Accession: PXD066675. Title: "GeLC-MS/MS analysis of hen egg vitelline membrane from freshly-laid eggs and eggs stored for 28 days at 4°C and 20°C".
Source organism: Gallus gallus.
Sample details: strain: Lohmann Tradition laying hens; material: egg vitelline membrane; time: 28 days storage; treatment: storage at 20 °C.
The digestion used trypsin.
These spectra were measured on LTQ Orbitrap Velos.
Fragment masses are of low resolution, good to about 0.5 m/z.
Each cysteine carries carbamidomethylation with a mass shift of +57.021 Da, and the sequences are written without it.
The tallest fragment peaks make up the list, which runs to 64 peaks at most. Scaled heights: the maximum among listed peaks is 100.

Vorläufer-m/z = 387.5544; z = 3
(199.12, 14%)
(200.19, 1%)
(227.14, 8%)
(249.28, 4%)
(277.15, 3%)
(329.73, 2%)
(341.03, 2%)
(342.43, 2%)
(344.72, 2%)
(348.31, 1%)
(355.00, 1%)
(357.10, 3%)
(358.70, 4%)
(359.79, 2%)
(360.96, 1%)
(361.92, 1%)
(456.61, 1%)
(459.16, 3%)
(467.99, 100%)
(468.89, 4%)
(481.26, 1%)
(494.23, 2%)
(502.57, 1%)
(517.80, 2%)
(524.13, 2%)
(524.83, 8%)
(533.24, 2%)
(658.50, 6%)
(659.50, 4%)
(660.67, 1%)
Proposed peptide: LIYITCHLK
Confidence: fair, 70%
Competing matches: LLYITCHLK (speculative, 25%)
These differ only by I and L, which have the same mass.
Fragment assignments (best match): a2 or y3^2 = 199.12, b2 = 227.14, y7^2 = 467.99, y5 = 658.50